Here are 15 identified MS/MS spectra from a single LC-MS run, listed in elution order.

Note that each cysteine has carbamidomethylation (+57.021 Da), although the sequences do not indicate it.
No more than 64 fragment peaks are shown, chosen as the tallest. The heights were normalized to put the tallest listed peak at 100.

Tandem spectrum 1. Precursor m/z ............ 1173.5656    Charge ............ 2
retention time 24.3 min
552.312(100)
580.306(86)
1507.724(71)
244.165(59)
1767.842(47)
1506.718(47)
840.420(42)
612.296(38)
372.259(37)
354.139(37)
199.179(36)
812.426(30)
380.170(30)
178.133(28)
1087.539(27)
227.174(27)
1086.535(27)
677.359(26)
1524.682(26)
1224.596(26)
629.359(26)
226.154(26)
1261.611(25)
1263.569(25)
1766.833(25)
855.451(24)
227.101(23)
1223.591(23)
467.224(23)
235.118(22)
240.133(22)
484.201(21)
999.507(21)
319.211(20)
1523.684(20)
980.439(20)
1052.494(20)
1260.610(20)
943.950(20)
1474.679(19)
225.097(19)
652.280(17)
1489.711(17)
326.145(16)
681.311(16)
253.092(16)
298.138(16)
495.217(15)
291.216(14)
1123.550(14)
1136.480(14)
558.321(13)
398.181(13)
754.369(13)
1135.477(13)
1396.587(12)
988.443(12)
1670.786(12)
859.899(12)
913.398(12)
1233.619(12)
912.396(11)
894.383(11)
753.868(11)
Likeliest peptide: IITDHPYPWHSGSPEAGEKPK
Est. probability: 90%
Competing matches: none close
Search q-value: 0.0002
Source protein: DEAD-box ATP-dependent RNA helicase RhpA (Fjoh_4573, A5FB52)
Order not shown by the fragments: T3-H5, P8-W9, G12-S13, P14-E15, G17-E18, P20-K21
Fragment matches: a2+ = 199.179, y2-H2O+ = 226.154, b2+ = 227.174, y2+ = 244.165, int PEA = 298.138, int TDH = 354.139, y3+ = 372.259, int HPY = 398.181, int ITDH = 467.224, int PEAGE = 484.201, a5+ = 552.312, y5+ = 558.321, b5+ = 580.306, y12++ = 612.296, y6+ = 629.359, int PWHSGS = 652.280, b6+ = 677.359, int PYPWH = 681.311, y14++ = 753.868, y14++ iso1 = 754.369, a7+ = 812.426, b7+ = 840.420, y8+ = 855.451, y10+ = 999.507, y11+ = 1086.535, y11+ iso1 = 1087.539, b9+ = 1123.550, y12+ = 1223.591, y12+ iso1 = 1224.596, b10+ = 1260.610, b10+ iso1 = 1261.611, y14-NH3+ = 1489.711, y14+ = 1506.718, y14+ iso1 = 1507.724, y16+ = 1766.833, y16+ iso1 = 1767.842

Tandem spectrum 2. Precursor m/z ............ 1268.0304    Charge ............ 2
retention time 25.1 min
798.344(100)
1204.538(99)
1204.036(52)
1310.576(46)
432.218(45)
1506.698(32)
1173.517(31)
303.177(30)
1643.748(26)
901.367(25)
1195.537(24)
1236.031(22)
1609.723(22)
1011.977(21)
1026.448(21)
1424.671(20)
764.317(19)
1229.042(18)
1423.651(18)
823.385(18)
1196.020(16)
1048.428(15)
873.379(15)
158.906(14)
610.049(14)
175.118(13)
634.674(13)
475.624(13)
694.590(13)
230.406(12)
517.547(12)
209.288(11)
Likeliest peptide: GM(ox)EDIEHHM(ox)LHFLDNHDEQR
Est. probability: 90%
Competing matches: none close
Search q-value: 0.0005
Source protein: Candidate alpha-glycosidase Glycoside hydrolase family 13 (Fjoh_2593, A5FGP4)
Order not shown by the fragments: G1-M9, L13-D14, N15-D17
Fragment matches: y1+ = 175.118, y2+ = 303.177, y3+ = 432.218, b7-CH4SO+ = 764.317, y6+ = 798.344, b8-CH4SO+ = 901.367, y8+ = 1026.448, y9+ = 1173.517, precursor-CH4SO++ = 1236.031, y10+ = 1310.576, y11+ = 1423.651, y12-CH4SO+ = 1506.698, y13-CH4SO+ = 1643.748

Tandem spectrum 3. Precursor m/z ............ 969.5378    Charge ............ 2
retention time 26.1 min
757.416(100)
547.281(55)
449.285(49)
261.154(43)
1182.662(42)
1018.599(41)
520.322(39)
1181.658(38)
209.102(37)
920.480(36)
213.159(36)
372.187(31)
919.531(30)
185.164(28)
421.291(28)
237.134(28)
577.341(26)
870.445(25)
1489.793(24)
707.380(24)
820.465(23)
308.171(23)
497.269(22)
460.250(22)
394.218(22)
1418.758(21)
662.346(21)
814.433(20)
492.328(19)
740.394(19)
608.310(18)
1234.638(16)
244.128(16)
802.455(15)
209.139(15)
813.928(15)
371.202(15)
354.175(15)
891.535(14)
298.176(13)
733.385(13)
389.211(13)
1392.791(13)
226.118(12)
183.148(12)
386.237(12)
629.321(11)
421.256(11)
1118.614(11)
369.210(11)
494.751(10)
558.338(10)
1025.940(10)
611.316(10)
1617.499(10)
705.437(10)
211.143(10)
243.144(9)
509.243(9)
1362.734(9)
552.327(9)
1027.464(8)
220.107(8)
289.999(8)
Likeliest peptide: VIVHAGKDVVYPISAQNK
Est. probability: 99%
Competing matches: none close
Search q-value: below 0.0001
Source protein: Uncharacterized protein (Fjoh_4566, A5FB60)
Order not shown by the fragments: V1-I2, P12-I13, N17-K18
Fragment matches: int PI-CO = 183.148, a2+ = 185.164, int HA = 209.102, int VH-CO = 209.139, int PI = 211.143, b2+ = 213.159, int VH = 237.134, y2-H2O+ = 243.144, y2-NH3+ = 244.128, y2+ = 261.154, int PIS = 298.176, int VHA = 308.171, int PISA = 369.210, y3-H2O+ = 371.202, y3-NH3+ = 372.187, y3+ = 389.211, int HAGK = 394.218, int IVHA = 421.256, a4+ = 421.291, b4+ = 449.285, y4+ = 460.250, a5+ = 492.328, int PISAQ = 497.269, b5+ = 520.322, y5+ = 547.281, b6+ = 577.341, int PISAQN = 611.316, b7+ = 705.437, y7-NH3+ = 740.394, y7+ = 757.416, b8-H2O+ = 802.455, y15++ = 813.928, y15++ iso1 = 814.433, b8+ = 820.465, a9+ = 891.535, b9+ = 919.531, y8+ = 920.480, b10+ = 1018.599, y10+ = 1118.614, b11+ = 1181.658, b11+ iso1 = 1182.662, y13+ = 1418.758, y14+ = 1489.793

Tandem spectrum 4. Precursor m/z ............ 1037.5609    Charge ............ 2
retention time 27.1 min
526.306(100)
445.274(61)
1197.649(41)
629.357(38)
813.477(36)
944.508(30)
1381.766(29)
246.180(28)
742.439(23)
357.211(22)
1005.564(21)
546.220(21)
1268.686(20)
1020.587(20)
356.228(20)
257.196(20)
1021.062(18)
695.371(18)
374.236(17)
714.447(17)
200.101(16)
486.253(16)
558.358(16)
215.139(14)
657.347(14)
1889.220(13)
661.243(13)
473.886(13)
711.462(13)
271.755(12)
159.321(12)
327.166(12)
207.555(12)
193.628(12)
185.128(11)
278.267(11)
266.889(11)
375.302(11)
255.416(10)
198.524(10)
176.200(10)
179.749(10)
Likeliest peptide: KKGDTVLAGM(ox)INGNTIAQVK
Est. probability: 90%
Competing matches: none close
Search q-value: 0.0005
Source protein: P-type Zn(2+) transporter (Fjoh_3344, A5FEL0)
Order not shown by the fragments: G3-V6, G9-I11, N12-T15, V19-K20
Fragment matches: y2+ = 246.180, b2+ = 257.196, y3-H2O+ = 356.228, y3-NH3+ = 357.211, y3+ = 374.236, y4+ = 445.274, y5+ = 558.358, b6+ = 629.357, a7+ = 714.447, b7+ = 742.439, b8+ = 813.477, y9+ = 944.508, precursor-CH4SO++ = 1005.564, y12-CH4SO+ = 1197.649, y13-CH4SO+ = 1268.686, y14-CH4SO+ = 1381.766

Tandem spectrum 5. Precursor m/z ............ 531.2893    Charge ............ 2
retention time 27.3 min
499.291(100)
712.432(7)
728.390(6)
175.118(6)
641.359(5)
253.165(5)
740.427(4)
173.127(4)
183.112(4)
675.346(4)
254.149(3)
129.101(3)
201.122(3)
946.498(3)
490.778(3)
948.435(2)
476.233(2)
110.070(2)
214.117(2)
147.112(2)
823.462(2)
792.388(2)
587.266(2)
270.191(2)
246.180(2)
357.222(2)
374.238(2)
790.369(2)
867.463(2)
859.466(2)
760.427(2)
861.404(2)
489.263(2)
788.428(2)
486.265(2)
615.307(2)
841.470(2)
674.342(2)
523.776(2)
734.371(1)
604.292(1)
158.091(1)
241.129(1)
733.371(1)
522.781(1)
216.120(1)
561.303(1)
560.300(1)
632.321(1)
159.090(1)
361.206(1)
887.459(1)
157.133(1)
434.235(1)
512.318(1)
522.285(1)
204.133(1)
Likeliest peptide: IRLEEVM(ox)R
Est. probability: 90%
Competing matches: none close
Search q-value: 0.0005
Source protein: Imidazolonepropionase (hutI, A5FB49)
Order not shown by the fragments: I1-R2, L3-E4
Fragment matches: y1-NH3+ = 158.091, y1+ = 175.118, b2-NH3+ = 253.165, b2+ = 270.191, y3-CH4SO+ = 357.222, y4-CH4SO+ = 486.265, precursor-CH4SO++ = 499.291, b4+ = 512.318, precursor-H2O++ = 522.285, precursor-NH3++ = 522.781, y5-CH4SO+ = 615.307, b5+ = 641.359, a6+ = 712.432, y6-CH4SO+ = 728.390, b6+ = 740.427, y6+ = 792.388, b7-CH4SO+ = 823.462, a7+ = 859.466, b7+ = 887.459

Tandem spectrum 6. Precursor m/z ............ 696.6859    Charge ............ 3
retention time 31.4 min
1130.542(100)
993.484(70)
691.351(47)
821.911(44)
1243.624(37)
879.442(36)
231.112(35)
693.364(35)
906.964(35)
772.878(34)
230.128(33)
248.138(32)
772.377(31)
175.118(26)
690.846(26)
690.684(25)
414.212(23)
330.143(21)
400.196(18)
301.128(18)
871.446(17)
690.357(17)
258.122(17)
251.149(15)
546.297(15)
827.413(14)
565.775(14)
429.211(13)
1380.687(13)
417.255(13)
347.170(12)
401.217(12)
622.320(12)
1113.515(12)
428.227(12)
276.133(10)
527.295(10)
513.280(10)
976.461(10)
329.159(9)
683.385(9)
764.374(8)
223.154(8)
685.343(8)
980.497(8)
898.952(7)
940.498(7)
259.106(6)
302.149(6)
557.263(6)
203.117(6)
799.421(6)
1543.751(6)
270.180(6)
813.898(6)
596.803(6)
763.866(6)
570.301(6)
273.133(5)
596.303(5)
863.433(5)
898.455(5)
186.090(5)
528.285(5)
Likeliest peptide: QFAVVYHLHNWFENKR
Est. probability: 99%
Competing matches: none close
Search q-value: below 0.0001
Source protein: NADH-quinone oxidoreductase subunit C (nuoC, A5FKI8)
Order not shown by the fragments: N14-K15
Fragment matches: y1+ = 175.118, int HL-CO = 223.154, a2+ = 248.138, int HL = 251.149, b2-H2O+ = 258.122, b2-NH3+ = 259.106, int AVV = 270.180, int YH-CO = 273.133, b2+ = 276.133, int YH = 301.128, b3-H2O+ = 329.159, b3-NH3+ = 330.143, b3+ = 347.170, int VYH = 400.196, b7-H2O++ = 414.212, y3+ = 417.255, b4-H2O+ = 428.227, b4-NH3+ = 429.211, int VYHL = 513.280, b5-H2O+ = 527.295, y4-H2O+ = 528.285, y4+ = 546.297, y8-NH3++ = 557.263, y8++ = 565.775, b10-H2O++ = 596.303, b10-H2O++ iso1 = 596.803, y9++ = 622.320, b6-H2O+ = 690.357, precursor-H2O+++ = 690.684, y10++ = 690.846, y5+ = 693.364, y11-NH3++ = 763.866, y11-NH3++ iso1 = 764.374, y11++ = 772.377, y11++ iso1 = 772.878, y12++ = 821.911, b7-H2O+ = 827.413, y13++ = 871.446, y6+ = 879.442, y14-NH3++ = 898.455, y14-NH3++ iso1 = 898.952, y14++ = 906.964, b8-H2O+ = 940.498, y7-NH3+ = 976.461, y15++ = 980.497, y7+ = 993.484, y8-NH3+ = 1113.515, y8+ = 1130.542, y9+ = 1243.624, y10+ = 1380.687, y11+ = 1543.751

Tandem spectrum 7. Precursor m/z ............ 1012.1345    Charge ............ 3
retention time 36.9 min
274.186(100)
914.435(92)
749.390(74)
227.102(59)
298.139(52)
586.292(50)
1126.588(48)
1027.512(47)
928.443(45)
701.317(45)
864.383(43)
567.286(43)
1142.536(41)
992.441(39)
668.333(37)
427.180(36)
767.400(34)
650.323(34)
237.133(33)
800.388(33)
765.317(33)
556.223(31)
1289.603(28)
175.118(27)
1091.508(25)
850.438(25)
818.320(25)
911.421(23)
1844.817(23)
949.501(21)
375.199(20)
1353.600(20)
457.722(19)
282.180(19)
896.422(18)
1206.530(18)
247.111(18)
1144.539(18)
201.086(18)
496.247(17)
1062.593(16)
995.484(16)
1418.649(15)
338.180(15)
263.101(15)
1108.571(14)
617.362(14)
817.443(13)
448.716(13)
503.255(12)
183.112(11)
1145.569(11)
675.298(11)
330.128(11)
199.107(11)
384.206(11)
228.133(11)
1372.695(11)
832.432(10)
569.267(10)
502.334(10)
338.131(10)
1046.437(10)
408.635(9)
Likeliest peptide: VHTSAATVM(ox)VLPEAEEFDVQVDM(ox)NDVR
Est. probability: 98%
Competing matches: none close
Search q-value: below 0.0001
Source protein: Peptide chain release factor 1 (prfA, A5FHI8)
Order not shown by the fragments: V1-H2, S4-A5, V10-L11, P12-E16, D22-M23, N24-D25
Fragment matches: y1+ = 175.118, int PE-CO = 199.107, int EA = 201.086, int PE = 227.102, int VQ = 228.133, b2+ = 237.133, int VM(ox) = 247.111, int FD = 263.101, y2+ = 274.186, int PEA = 298.139, int EAE = 330.128, b3+ = 338.180, b8-H2O++ = 375.199, b8++ = 384.206, int PEAE = 427.180, b9-H2O++ = 448.716, b9++ = 457.722, b5+ = 496.247, y4+ = 503.255, int PEAEE = 556.223, b6+ = 567.286, y5-CH4SO+ = 586.292, b7-H2O+ = 650.323, b7+ = 668.333, y6-CH4SO+ = 701.317, b8-H2O+ = 749.390, y6+ = 765.317, b8+ = 767.400, y7-CH4SO+ = 800.388, b9-CH4SO+ = 850.438, y7+ = 864.383, b9-H2O+ = 896.422, b9+ = 914.435, y8-CH4SO+ = 928.443, b10-CH4SO+ = 949.501, y8+ = 992.441, b10-H2O+ = 995.484, y9-CH4SO+ = 1027.512, b11-CH4SO+ = 1062.593, y9+ = 1091.508, b11-H2O+ = 1108.571, b11+ = 1126.588, y10-CH4SO+ = 1142.536, y10+ = 1206.530, y11-CH4SO+ = 1289.603, y11+ = 1353.600, y12-CH4SO+ = 1418.649, y16-CH4SO+ = 1844.817

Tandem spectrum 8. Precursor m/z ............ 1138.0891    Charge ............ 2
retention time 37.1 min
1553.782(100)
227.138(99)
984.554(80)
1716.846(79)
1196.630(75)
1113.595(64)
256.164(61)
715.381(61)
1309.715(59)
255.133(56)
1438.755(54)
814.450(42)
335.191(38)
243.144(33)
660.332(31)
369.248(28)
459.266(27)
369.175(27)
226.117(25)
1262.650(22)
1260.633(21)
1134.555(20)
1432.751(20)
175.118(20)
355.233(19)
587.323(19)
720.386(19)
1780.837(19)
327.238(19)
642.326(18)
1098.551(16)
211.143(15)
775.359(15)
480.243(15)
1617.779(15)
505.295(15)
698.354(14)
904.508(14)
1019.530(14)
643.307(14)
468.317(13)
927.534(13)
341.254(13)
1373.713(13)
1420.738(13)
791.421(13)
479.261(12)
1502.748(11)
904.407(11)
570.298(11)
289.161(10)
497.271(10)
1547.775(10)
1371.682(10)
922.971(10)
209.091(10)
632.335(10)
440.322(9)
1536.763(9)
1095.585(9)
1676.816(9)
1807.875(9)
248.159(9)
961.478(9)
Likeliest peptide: VGVVLMEDGLKDDLASQGISTK
Est. probability: 99%
Competing matches: none close
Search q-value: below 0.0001
Source protein: DUF4276 family protein (Fjoh_3707, A5FDK7)
Order not shown by the fragments: V1-V3, G9-L10, S16-Q17, G18-I19, T21-K22
Fragment matches: y2+ = 248.159, b3+ = 256.164, a4+ = 327.238, y3+ = 335.191, b4+ = 355.233, a5+ = 440.322, b5+ = 468.317, y5+ = 505.295, y7+ = 720.386, y8+ = 791.421, y9+ = 904.508, y10+ = 1019.530, y11+ = 1134.555, y12+ = 1262.650, b13+ = 1371.682, y14+ = 1432.751, y15+ = 1547.775, y16+ = 1676.816, y17+ = 1807.875

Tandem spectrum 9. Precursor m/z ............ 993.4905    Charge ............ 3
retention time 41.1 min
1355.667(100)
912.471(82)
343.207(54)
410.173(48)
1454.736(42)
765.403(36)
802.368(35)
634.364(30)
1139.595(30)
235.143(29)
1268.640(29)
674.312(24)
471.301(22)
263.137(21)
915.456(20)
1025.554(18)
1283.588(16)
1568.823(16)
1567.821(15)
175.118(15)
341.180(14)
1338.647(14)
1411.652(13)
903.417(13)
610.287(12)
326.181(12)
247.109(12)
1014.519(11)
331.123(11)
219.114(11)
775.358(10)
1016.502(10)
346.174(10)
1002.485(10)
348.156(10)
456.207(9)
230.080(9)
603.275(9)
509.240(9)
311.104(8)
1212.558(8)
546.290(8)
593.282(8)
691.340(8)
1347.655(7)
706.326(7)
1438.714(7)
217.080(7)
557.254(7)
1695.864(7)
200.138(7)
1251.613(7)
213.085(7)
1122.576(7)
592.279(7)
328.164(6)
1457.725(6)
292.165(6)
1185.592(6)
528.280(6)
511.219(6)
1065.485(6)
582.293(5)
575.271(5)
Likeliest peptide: VYM(ox)VTPDKDFAQLVSENIFMYKPAR
Est. probability: 99%
Competing matches: none close
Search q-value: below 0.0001
Source protein: DNA polymerase I (polA, A5FJH6)
Order not shown by the fragments: V1-Y2, P6-D9, P23-A24
Fragment matches: y1+ = 175.118, int PD = 213.085, int SE = 217.080, int M(ox)V-CO = 219.114, a2+ = 235.143, int M(ox)V = 247.109, b2+ = 263.137, int YK = 292.165, int YM(ox) = 311.104, y3-NH3+ = 326.181, int SEN = 331.123, int PDK = 341.180, y3+ = 343.207, b3-CH4SO+ = 346.174, int M(ox)VT = 348.156, b3+ = 410.173, int PDKD = 456.207, y4+ = 471.301, b4+ = 509.240, int YM(ox)VT = 511.219, b5-CH4SO+ = 546.290, a5+ = 582.293, b5-H2O+ = 592.279, int PDKDF = 603.275, b5+ = 610.287, y5+ = 634.364, int PDKDFA = 674.312, b12++ = 706.326, y6+ = 765.403, y7+ = 912.471, y8+ = 1025.554, b9+ = 1065.485, y9-NH3+ = 1122.576, y9+ = 1139.595, b10+ = 1212.558, y10-NH3+ = 1251.613, y10+ = 1268.640, b11+ = 1283.588, y11-NH3+ = 1338.647, b12-CH4SO+ = 1347.655, y11+ = 1355.667, b12+ = 1411.652, y12+ = 1454.736, y13+ = 1567.821, y13+ iso1 = 1568.823, y14+ = 1695.864

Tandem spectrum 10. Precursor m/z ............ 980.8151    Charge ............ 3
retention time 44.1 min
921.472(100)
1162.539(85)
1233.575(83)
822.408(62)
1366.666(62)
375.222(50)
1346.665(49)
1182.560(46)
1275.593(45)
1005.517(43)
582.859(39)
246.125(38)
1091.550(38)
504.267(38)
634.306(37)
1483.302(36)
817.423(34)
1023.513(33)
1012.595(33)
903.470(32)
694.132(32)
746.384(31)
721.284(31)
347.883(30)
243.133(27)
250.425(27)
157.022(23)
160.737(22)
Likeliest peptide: SLLEHQNVTCLAIDLADETALEEVEK
Est. probability: 90%
Competing matches: none close
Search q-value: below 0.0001
Source protein: Short-chain dehydrogenase/reductase SDR (Fjoh_0453, A5FMT8)
Order not shown by the fragments: S1-N7, T9-C10, L11-A12, I13-D14, D17-T19, L21-E22, V24-K26
Fragment matches: int LE = 243.133, y3+ = 375.222, y4+ = 504.267, y6+ = 746.384, y7+ = 817.423, b7+ = 822.408, b8-H2O+ = 903.470, b8+ = 921.472, y10+ = 1162.539, b10+ = 1182.560, y11+ = 1233.575, y12+ = 1346.665, b12+ = 1366.666

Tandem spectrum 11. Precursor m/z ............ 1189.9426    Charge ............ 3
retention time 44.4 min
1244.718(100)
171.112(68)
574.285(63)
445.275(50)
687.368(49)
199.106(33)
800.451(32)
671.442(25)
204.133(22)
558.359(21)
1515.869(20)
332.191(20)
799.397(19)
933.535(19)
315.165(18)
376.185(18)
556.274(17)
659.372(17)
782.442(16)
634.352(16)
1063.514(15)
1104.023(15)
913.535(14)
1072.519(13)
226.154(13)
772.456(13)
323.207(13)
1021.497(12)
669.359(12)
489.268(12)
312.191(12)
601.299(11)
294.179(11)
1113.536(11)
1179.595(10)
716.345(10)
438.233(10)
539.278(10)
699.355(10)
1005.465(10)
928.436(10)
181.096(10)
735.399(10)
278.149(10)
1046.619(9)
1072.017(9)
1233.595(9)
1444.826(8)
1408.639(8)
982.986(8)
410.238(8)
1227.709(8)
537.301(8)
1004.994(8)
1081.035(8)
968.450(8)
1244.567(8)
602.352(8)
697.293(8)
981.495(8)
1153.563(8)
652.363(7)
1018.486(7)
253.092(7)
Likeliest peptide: TPPKDIM(ox)PM(ox)SIHDLGNSSVATVPTLFDLILQGK
Est. probability: 90%
Competing matches: none close
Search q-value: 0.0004
Source protein: Beta-ketoacyl-acyl-carrier-protein synthase I (Fjoh_0446, A5FMT1)
Order not shown by the fragments: T1-P2, P3-D5, P8-V19, T21-V22, P23-T24, F26-D27, G32-K33
Fragment matches: a2+ = 171.112, b2-H2O+ = 181.096, b2+ = 199.106, y2+ = 204.133, int PK = 226.154, int HD = 253.092, b3-H2O+ = 278.149, int PTL-H2O = 294.179, int PTL = 312.191, y3-NH3+ = 315.165, int PPK = 323.207, y3+ = 332.191, int LFD = 376.185, int PPKD = 438.233, y4+ = 445.275, int LFDL = 489.268, b5+ = 539.278, y5+ = 558.359, int PTLFD = 574.285, int PKDIM(ox) = 601.299, b6-H2O+ = 634.352, b6+ = 652.363, y6+ = 671.442, int PTLFDL = 687.368, int PM(ox)SIHD = 697.293, b7-CH4SO+ = 735.399, b7+ = 799.397, y8+ = 933.535, b18-H2O++ = 968.450, y9+ = 1046.619, b21-H2O++ = 1104.023, b22-H2O++ = 1153.563, b11-CH4SO+ = 1179.595, y11+ = 1244.718, y13+ = 1444.826, y14+ = 1515.869

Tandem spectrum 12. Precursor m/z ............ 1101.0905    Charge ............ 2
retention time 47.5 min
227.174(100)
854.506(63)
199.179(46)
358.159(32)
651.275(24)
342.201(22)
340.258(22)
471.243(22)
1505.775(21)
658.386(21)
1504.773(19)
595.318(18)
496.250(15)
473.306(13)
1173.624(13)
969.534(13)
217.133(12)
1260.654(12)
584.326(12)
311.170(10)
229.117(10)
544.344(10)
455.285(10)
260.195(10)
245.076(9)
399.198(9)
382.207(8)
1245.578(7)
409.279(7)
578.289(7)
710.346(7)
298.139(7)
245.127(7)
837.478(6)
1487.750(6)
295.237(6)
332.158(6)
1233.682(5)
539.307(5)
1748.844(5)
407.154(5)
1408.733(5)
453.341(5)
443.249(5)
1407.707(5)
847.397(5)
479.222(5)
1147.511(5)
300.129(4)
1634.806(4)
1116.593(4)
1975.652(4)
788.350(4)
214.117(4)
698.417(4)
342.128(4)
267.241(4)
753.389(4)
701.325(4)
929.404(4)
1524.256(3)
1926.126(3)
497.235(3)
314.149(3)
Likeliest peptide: LLILDEPFSGFDPVNANVIK
Est. probability: 99%
Competing matches: none close
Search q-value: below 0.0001
Source protein: ABC transporter related (Fjoh_5049, A5F9S2)
Order not shown by the fragments: D5-E6, P7-F8, P13-V14, N17-V18, I19-K20
Fragment matches: a2+ = 199.179, int VN = 214.117, int PF-CO = 217.133, b2+ = 227.174, int LD = 229.117, int DE = 245.076, int PF = 245.127, y2+ = 260.195, int NAN = 300.129, int PVN = 311.170, int PFS-H2O = 314.149, int PFS = 332.158, b3+ = 340.258, int DEP = 342.128, int ILD = 342.201, int LDE = 358.159, int PVNA = 382.207, int VNAN = 399.198, int SGFD = 407.154, b4+ = 453.341, int LILD = 455.285, int ILDE = 471.243, y4+ = 473.306, int PVNAN = 496.250, y5+ = 544.344, int PVNANV = 595.318, int PFSGFD = 651.275, y6+ = 658.386, y8-NH3+ = 837.478, y8+ = 854.506, y9+ = 969.534, y10+ = 1116.593, y11+ = 1173.624, y12+ = 1260.654, y14-NH3+ = 1487.750, y14+ = 1504.773, y14+ iso1 = 1505.775, y16+ = 1748.844

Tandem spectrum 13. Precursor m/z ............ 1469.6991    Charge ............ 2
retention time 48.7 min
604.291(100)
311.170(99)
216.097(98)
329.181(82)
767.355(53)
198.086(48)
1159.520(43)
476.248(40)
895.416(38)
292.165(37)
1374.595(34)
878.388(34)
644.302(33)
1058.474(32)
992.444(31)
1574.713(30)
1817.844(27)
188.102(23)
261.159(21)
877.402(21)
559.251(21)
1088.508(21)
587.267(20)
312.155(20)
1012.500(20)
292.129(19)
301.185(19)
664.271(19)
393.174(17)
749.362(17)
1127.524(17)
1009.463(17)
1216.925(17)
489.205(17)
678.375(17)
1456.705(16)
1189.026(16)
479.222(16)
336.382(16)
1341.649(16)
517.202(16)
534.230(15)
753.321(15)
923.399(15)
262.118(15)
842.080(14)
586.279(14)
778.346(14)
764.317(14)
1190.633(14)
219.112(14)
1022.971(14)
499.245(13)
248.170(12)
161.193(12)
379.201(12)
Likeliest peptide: NTIFANSNFLLESLSQTYQYKIDND
Est. probability: 90%
Competing matches: none close
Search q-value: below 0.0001
Source protein: Type III pantothenate kinase (coaX, A5FK26)
Order not shown by the fragments: N1-T2, A5-F9, L10-E12, S13-Q16, K21-D25
Fragment matches: a2+ = 188.102, b2-H2O+ = 198.086, b2+ = 216.097, int FA = 219.112, int IF = 261.159, int NF = 262.118, int YQ = 292.129, int YK = 292.165, a3+ = 301.185, b3-H2O+ = 311.170, b3-NH3+ = 312.155, b3+ = 329.181, int QTY = 393.174, b4+ = 476.248, y5-H2O+ = 586.279, y5-NH3+ = 587.267, y5+ = 604.291, b6-NH3+ = 644.302, y6+ = 767.355, y7-H2O+ = 877.402, y7-NH3+ = 878.388, y7+ = 895.416, b9-NH3+ = 992.444, b9+ = 1009.463, y8+ = 1058.474, y9+ = 1159.520, y13+ = 1574.713

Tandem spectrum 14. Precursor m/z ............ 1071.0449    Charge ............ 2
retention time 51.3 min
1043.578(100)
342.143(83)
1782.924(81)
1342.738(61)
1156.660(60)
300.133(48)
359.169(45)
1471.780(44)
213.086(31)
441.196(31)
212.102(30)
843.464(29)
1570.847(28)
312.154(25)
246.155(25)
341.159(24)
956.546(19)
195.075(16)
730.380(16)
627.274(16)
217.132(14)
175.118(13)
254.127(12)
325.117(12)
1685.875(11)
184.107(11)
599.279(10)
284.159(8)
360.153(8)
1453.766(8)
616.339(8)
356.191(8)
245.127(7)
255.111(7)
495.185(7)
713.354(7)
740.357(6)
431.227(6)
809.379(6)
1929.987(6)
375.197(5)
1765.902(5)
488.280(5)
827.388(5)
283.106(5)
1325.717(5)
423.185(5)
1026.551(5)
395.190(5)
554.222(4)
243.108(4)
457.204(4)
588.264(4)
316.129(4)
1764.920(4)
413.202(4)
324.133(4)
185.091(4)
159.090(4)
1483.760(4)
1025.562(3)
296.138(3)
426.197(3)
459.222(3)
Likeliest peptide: NPFPDVEWISILNQIEAR
Est. probability: 99%
Competing matches: none close
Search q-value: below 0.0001
Source protein: Uncharacterized protein (Fjoh_4599, A5FB19)
Order not shown by the fragments: N1-P2
Fragment matches: imm. W = 159.090, y1+ = 175.118, a2+ = 184.107, int PD-CO = 185.091, b2-NH3+ = 195.075, b2+ = 212.102, int PD = 213.086, int PF-CO = 217.132, int NQ = 243.108, int PF = 245.127, y2+ = 246.155, int PDV = 312.154, int EW = 316.129, b3-H2O+ = 341.159, b3-NH3+ = 342.143, int LNQ = 356.191, b3+ = 359.169, int FPD = 360.153, y3+ = 375.197, int PDVE = 441.196, int PFPD = 457.204, int FPDV = 459.222, y4+ = 488.280, b5-NH3+ = 554.222, y5+ = 616.339, int PDVEW = 627.274, y6-NH3+ = 713.354, y6+ = 730.380, int PDVEWI = 740.357, y7+ = 843.464, y8+ = 956.546, y9-H2O+ = 1025.562, y9-NH3+ = 1026.551, y9+ = 1043.578, y10+ = 1156.660, y11-NH3+ = 1325.717, y11+ = 1342.738, y12-H2O+ = 1453.766, y12+ = 1471.780, y13+ = 1570.847, y14+ = 1685.875, y15-H2O+ = 1764.920, y15-NH3+ = 1765.902, y15+ = 1782.924, y16+ = 1929.987

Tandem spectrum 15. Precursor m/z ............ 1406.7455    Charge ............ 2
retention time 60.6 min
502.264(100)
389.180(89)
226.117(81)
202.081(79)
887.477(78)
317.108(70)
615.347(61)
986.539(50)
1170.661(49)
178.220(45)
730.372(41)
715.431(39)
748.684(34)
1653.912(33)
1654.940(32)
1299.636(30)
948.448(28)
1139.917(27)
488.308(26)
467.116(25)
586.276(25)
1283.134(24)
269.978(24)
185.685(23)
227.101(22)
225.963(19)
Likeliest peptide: NSDIPQYLIDGVVDLAIVGDNLLVEK
Est. probability: 90%
Competing matches: none close
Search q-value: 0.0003
Source protein: ATP phosphoribosyltransferase (hisG, A5FFW6)
Order not shown by the fragments: N1-S2, I4-D10, G11-L15, A16-I17, G19-D20, N21-L22, L23-K26
Fragment matches: b2+ = 202.081, b3+ = 317.108, int PQY = 389.180, y4+ = 488.308, int IPQY = 502.264, int PQYLI = 615.347, y6+ = 715.431, int PQYLID = 730.372, y8+ = 887.477, y9+ = 986.539, y11+ = 1170.661, y16+ = 1653.912

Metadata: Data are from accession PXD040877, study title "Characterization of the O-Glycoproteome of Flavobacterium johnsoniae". Material from Flavobacterium johnsoniae UW101 was analysed. The sample: strain: UW101; material: soluble fraction; extract: SDS-PAGE gel bands, trypsin digest. enzyme=trypsin. The instrument used was Orbitrap Fusion Lumos.